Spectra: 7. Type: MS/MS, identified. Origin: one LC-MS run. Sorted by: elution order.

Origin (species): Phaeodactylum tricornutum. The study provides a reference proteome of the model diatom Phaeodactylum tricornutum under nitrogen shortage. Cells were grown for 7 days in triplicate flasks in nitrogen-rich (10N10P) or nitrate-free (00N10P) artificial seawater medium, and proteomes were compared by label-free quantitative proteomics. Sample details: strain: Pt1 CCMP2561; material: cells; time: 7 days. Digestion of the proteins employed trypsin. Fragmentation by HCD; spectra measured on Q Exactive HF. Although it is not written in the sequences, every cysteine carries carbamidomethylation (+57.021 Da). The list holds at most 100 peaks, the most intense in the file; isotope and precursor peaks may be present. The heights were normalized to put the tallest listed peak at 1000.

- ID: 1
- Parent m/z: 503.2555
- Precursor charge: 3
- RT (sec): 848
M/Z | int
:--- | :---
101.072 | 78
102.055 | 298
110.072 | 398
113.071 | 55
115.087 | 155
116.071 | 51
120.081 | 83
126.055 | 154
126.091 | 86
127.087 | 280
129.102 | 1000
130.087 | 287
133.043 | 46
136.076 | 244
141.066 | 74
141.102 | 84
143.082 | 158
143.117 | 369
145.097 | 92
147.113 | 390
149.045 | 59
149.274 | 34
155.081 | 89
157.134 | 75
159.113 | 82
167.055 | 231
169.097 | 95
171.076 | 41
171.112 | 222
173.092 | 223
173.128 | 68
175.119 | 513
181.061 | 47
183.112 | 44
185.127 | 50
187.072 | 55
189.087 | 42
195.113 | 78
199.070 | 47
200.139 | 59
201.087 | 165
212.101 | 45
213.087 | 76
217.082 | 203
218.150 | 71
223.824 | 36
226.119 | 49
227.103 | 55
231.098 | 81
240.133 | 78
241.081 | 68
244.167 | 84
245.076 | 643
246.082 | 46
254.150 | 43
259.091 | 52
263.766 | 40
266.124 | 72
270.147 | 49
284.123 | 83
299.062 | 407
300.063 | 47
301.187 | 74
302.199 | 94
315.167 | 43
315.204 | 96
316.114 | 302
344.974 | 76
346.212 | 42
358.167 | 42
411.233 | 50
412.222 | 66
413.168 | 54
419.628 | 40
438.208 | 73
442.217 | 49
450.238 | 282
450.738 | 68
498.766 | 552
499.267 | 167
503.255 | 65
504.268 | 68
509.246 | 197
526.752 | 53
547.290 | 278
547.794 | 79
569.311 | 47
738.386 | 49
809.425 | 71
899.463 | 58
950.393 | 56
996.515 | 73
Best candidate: DEAVPPPSTGERPR
Est. probability: 90%
Modifications: none
Protein match: W2 domain-containing protein (PHATRDRAFT_44383, B7FTX2)
Protein positions: 229-242
Organism: Phaeodactylum tricornutum
Order taken from the database: D1-E2, P7-P13
Fragment annotation: immonium E = 102.06, y1 = 175.12, a2 = 217.08, b2 = 245.08, b2 M+1 = 246.08, b3 = 316.11, y8 2+ = 450.24, y8 2+ M+1 = 450.74, y9 2+ = 498.77, y9 2+ M+1 = 499.27, prec 3+ = 503.26, y10 2+ = 547.29, y10 2+ M+1 = 547.79, y8 = 899.46, y9 = 996.52

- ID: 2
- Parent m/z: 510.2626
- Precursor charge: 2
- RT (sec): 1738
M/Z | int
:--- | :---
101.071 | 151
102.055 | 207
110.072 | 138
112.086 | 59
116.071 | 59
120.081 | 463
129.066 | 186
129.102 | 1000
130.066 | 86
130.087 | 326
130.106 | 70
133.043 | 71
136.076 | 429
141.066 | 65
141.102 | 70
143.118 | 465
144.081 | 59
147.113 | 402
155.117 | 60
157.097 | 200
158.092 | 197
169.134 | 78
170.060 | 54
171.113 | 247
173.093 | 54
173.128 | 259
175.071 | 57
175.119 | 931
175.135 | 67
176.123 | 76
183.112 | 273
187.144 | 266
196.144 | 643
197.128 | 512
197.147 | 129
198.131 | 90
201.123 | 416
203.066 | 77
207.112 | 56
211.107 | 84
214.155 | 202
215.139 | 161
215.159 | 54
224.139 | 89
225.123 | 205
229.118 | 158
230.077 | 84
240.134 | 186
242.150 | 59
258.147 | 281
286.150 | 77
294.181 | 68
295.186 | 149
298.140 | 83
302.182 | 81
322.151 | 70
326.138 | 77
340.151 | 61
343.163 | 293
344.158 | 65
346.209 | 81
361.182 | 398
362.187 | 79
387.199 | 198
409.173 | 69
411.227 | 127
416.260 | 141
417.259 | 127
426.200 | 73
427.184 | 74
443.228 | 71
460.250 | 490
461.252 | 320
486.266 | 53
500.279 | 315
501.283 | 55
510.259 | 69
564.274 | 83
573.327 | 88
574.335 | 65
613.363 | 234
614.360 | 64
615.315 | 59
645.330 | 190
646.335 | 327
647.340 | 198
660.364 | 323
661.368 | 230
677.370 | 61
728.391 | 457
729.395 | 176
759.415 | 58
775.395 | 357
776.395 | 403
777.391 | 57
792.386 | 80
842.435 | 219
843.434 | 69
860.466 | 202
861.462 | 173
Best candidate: LNDLIEM[+15.9949]R
Est. probability: 90%
Modifications: oxidation on M7
Protein match: RNA helicase (PTTT1_LOCUS30319, A0A8J9S9X0)
Protein positions: 273-280
Organism: Phaeodactylum tricornutum
Order taken from the database: L1-N2, I5-E6
Fragment annotation: immonium E = 102.06, immonium R-NH3 = 112.09, y1-NH3 = 158.09, y1 = 175.12, y1 M+1 = 176.12, b2-NH3 = 211.11, y2 = 322.15, b3-NH3 = 326.14, b3 = 343.16, y3-CH4SO = 387.20, y4-CH4SO = 500.28, y4-CH4SO M+1 = 501.28, prec 2+ = 510.26, y4 = 564.27, y5-CH4SO = 613.36, y5 = 677.37, y6-CH4SO = 728.39, y6-CH4SO M+1 = 729.40, y6 = 792.39, y7-CH4SO = 842.44, y7-CH4SO M+1 = 843.43

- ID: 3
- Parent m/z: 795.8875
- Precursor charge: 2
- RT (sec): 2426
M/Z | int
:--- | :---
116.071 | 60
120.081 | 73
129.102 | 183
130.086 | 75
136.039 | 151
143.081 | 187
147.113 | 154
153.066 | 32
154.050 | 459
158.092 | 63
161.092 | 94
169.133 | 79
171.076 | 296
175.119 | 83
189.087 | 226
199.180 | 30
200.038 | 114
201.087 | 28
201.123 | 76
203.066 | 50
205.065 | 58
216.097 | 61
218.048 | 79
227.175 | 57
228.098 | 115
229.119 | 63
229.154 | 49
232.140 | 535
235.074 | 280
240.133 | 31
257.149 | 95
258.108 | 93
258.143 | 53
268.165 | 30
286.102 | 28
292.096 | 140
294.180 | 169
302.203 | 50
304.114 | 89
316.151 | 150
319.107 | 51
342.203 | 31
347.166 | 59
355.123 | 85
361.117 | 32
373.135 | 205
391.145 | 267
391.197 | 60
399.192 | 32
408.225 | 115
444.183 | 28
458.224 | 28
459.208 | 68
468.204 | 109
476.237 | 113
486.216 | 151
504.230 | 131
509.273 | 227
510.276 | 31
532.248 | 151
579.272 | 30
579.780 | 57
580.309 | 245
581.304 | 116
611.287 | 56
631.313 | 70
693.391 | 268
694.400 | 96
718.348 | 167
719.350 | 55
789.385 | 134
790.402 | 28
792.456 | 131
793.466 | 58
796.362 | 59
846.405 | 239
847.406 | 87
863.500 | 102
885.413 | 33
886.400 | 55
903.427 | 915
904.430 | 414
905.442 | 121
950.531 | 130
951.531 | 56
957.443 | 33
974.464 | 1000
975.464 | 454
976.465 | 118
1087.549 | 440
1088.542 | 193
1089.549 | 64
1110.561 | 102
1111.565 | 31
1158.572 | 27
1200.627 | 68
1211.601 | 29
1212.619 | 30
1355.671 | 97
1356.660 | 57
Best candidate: STSDLLAGGASVANDGR
Est. probability: 99%
Modifications: none
Protein match: CRC domain-containing protein (PTTT1_LOCUS2519, A0A8J9TD19)
Protein positions: 179-195
Organism: Phaeodactylum tricornutum
Order taken from the database: S1-T2, S3-D4, A13-N14
Fragment annotation: y1-NH3 = 158.09, a2 = 161.09, b2-H2O = 171.08, y1 = 175.12, b2 = 189.09, int(LL-CO) = 199.18, int(DL-CO) = 201.12, int(SD) = 203.07, int(GAS) = 216.10, int(LL) = 227.18, int(DL) = 229.12, y2 = 232.14, int(ASV-H2O) = 240.13, b3-H2O = 258.11, int(ASV) = 258.14, int(TSD-H2O) = 286.10, int(TSD) = 304.11, int(SDL) = 316.15, int(DLL) = 342.20, y3 = 347.17, b4-H2O = 373.14, b4 = 391.15, y4-NH3 = 444.18, a5 = 476.24, b5-H2O = 486.22, b5 = 504.23, y5 = 532.25, y6 = 631.31, y7 = 718.35, y7 M+1 = 719.35, y8 = 789.39, y9 = 846.41, y9 M+1 = 847.41, y10-H2O = 885.41, y10-NH3 = 886.40, y10 = 903.43, y10 M+1 = 904.43, y11-NH3 = 957.44, y11 = 974.46, y11 M+1 = 975.46, y11 M+2 = 976.47, y12 = 1087.55, y13 = 1200.63
Apparently also in the isolation window: SM[+15.9949]GSTCSAVLATNFK, 2+, precursor 795.36. Ions: y1 = 147.11, b2 = 235.07, b3 = 292.10, y2 = 294.18, y3 = 408.23, y4 = 509.27, y5 = 580.31, y6 = 693.39, y7 = 792.46, y8 = 863.50, y9 = 950.53, y10 = 1110.56, y11 = 1211.60

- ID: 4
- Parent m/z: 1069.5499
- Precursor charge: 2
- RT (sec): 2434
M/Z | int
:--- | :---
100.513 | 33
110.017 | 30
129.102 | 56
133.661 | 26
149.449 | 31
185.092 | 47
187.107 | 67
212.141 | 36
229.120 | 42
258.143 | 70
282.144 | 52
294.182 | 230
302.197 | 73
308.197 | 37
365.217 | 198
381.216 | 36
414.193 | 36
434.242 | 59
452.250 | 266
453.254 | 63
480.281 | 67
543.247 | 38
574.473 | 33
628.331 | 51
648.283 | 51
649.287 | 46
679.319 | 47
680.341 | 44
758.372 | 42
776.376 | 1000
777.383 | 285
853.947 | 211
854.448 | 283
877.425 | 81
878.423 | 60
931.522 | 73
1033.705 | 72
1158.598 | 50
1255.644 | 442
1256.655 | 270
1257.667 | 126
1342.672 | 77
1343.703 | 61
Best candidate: SVASSPPVASPPLATPPSSSSSK
Est. probability: 90%
Modifications: none
Protein match: Uncharacterized protein (PTTT1_LOCUS12779, A0A8J9X1P6)
Protein positions: 65-87
Organism: Phaeodactylum tricornutum
Order taken from the database: S1-V2, P6-A9, P12-A14, P17-K23
Fragment annotation: y1-H2O = 129.10, int(SP) = 185.09, b2 = 187.11, b3 = 258.14, int(SPP) = 282.14, int(PPV) = 294.18, int(PPL) = 308.20, int(PPVA) = 365.22, b5-H2O = 414.19, int(PPVAS) = 452.25, int(PPVAS) M+1 = 453.25, int(PPLAT) = 480.28, y13 2+ = 628.33, y7 = 679.32, y8-H2O = 758.37, y8 = 776.38, y8 M+1 = 777.38, y18 2+ = 853.95, y18 2+ M+1 = 854.45, y9 = 877.43, y9 M+1 = 878.42, y12 = 1158.60, y13 = 1255.64, y13 M+1 = 1256.66, y13 M+2 = 1257.67, y14 = 1342.67

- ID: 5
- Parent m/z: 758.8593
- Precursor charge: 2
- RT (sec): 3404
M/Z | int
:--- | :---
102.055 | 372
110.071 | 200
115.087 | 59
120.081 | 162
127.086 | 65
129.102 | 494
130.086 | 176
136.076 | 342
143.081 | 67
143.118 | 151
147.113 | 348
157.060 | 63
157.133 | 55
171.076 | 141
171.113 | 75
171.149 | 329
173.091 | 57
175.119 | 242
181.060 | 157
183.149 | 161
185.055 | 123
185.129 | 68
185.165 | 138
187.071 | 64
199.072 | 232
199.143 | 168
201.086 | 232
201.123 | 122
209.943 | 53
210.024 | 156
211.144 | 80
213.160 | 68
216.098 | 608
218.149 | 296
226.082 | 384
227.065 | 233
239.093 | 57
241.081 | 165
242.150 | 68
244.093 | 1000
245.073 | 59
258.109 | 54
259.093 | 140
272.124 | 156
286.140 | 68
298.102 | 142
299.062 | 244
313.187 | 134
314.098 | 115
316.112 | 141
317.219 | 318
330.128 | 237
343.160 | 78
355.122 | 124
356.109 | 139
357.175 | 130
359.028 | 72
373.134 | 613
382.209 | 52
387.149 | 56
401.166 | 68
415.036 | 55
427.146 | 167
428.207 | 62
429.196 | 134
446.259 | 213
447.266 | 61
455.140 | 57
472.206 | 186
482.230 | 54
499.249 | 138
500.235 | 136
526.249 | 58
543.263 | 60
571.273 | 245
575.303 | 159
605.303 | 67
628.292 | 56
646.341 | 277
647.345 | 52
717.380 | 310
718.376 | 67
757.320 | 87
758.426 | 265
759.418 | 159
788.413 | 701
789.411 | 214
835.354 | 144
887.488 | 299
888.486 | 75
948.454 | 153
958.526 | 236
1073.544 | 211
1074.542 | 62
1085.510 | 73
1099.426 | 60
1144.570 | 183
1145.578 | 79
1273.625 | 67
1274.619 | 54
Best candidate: NEEADAVAAAEEVAK
Est. probability: 99%
Modifications: none
Protein match: Uncharacterized protein (PTTT1_LOCUS5453, A0A8J9WZA4)
Protein positions: 7-21
Organism: Phaeodactylum tricornutum
Order taken from the database: N1-E2
Fragment annotation: immonium E = 102.06, int(AA-CO) = 115.09, y1-H2O = 129.10, y1-NH3 = 130.09, int(AA) = 143.08, int(AV-CO) = 143.12, y1 = 147.11, int(AV) = 171.11, int(EA-CO) = 173.09, int(AD) = 187.07, int(EA) = 201.09, y2-NH3 = 201.12, a2 = 216.10, y2 = 218.15, b2-H2O = 226.08, b2-NH3 = 227.07, int(EE-H2O) = 241.08, int(AVA) = 242.15, b2 = 244.09, int(ADA) = 258.11, int(EE) = 259.09, int(AAE) = 272.12, int(DAV) = 286.14, int(EAD-H2O) = 298.10, int(AVAA) = 313.19, int(EAD) = 316.11, y3 = 317.22, int(EEA) = 330.13, int(AAAE) = 343.16, b3-H2O = 355.12, b3-NH3 = 356.11, int(ADAV) = 357.18, b3 = 373.13, int(EADA) = 387.15, int(AAEE) = 401.17, b4-NH3 = 427.15, int(AEEV) = 429.20, y4 = 446.26, y4 M+1 = 447.27, y5 = 575.30, y6 = 646.34, y6 M+1 = 647.35, y7 = 717.38, y8 = 788.41, y8 M+1 = 789.41, y9 = 887.49, y9 M+1 = 888.49, y10 = 958.53, y11 = 1073.54, y11 M+1 = 1074.54, y12 = 1144.57, y12 M+1 = 1145.58, y13 = 1273.63, y13 M+1 = 1274.62

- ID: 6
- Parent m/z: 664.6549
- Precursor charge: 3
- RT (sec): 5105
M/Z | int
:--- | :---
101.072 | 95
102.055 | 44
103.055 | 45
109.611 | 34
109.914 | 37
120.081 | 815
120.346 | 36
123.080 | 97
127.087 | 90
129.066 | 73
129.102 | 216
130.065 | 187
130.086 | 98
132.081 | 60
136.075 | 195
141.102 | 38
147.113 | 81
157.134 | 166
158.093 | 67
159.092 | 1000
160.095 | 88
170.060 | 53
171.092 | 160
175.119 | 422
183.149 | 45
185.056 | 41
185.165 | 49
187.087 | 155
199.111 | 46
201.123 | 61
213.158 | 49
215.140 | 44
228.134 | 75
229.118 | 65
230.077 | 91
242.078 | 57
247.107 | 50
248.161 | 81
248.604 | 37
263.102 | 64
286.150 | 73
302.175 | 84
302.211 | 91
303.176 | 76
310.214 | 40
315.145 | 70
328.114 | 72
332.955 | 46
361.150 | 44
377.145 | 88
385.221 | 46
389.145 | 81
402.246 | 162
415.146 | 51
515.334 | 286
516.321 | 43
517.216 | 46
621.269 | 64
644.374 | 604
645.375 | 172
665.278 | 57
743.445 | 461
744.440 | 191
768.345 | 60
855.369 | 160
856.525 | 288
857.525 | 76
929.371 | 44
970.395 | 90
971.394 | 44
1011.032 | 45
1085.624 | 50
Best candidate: GAWSDTECTQLVELVQR
Est. probability: 99%
Modifications: only the fixed ones
Protein match: Uncharacterized protein (PTTT1_LOCUS21643, A0A8J9TC87)
Protein positions: 36-52
Organism: Phaeodactylum tricornutum
Order taken from the database: G1-A2, S4-C8, T9-Q10, V15-Q16
Fragment annotation: a2 = 101.07, immonium E = 102.06, b2 = 129.07, y1-NH3 = 158.09, immonium W = 159.09, immonium W M+1 = 160.10, y1 = 175.12, int(LV-CO) = 185.17, int(VE-CO) = 201.12, int(LV) = 213.16, int(VQ) = 228.13, int(VE) = 229.12, y2-NH3 = 286.15, b3 = 315.15, y3-NH3 = 385.22, int(WSD) = 389.15, y3 = 402.25, y4 = 515.33, y5 = 644.37, y5 M+1 = 645.38, y6 = 743.45, y7 = 856.53, y7 M+1 = 857.53, y9 = 1085.62

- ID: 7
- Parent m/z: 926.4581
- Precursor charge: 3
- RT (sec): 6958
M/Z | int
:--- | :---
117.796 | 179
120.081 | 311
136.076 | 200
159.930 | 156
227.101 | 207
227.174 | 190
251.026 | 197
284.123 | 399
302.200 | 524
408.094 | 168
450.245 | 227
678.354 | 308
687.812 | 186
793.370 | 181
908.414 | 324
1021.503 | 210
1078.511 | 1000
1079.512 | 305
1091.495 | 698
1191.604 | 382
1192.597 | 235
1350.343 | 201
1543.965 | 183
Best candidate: STGYNDKDPLPEGLVLGIDDLDQFR
Est. probability: 90%
Modifications: none
Protein match: Insulysin (PHATRDRAFT_18335, B7FT30)
Protein positions: 964-988
Organism: Phaeodactylum tricornutum
Order taken from the database: S1-L10, P11-G13, L14-V15, L21-D22, Q23-R25
Fragment annotation: immonium F = 120.08, immonium Y = 136.08, int(PE) = 227.10, int(PEG) = 284.12, y3 = 450.25, y5 = 678.35, b13 2+ = 687.81, y6 = 793.37, y7 = 908.41, y8 = 1021.50, y9 = 1078.51, y9 M+1 = 1079.51, b10 = 1091.50, y10 = 1191.60, y10 M+1 = 1192.60